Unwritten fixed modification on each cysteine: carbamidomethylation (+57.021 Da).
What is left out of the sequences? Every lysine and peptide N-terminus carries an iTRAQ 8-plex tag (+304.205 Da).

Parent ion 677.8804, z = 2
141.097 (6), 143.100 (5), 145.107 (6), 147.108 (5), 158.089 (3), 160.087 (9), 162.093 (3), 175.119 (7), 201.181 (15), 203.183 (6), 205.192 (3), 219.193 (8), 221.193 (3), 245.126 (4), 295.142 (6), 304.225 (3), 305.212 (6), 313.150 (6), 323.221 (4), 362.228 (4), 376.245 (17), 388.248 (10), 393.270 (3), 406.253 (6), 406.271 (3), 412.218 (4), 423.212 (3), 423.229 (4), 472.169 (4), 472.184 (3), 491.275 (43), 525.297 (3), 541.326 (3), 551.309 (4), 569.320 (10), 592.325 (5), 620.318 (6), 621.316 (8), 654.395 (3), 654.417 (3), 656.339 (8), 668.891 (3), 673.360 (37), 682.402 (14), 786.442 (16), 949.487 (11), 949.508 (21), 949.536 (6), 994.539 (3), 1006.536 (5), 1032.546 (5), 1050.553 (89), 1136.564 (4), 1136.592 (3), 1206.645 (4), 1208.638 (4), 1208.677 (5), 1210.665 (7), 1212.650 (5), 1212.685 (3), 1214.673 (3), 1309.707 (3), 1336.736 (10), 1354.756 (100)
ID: TYLPSQVSR - 0.99
PTMs: only the fixed ones | Molecular formula: C53[13C]7H99N16[15N]O18 | Calculated monoisotopic mass: 1353.7559 Da | Precursor mass error: -7.1 ppm | Share of listed intensity explained: 41% | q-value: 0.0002 | Measured neutral mass: 1353.746 Da | Order not fixed by the main ion series: P4-Q6, V7-S8
Peak assignments:
ion	m/z
y1-17	158.089
y1	175.119
y2-17	245.126
cleaved tag	305.212
internal-PSQ	313.150
b1	406.253
internal-PSQV	412.218
a2	541.326
b2-18	551.309
b2	569.320
a3	654.417
y6-17	656.339
y6	673.360
b3	682.402
y7	786.442
y8	949.508
b6	994.539
p	1354.756

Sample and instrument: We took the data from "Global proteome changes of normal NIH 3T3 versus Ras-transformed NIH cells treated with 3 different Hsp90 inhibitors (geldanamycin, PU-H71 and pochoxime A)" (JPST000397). Derived from Mus musculus. Recorded for this sample: material: cultured fibroblast cells; time: 24 h treatment; medium: DMEM with 10% fetal bovine serum; mixed in run: normal NIH-3T3 and Ras-transformed NIH-3T3 cells treated with vehicle (DMSO), geldanamycin, PU-H71 or pochoxime A. Digestion enzyme: trypsin. Acquisition was done on TripleTOF 5600.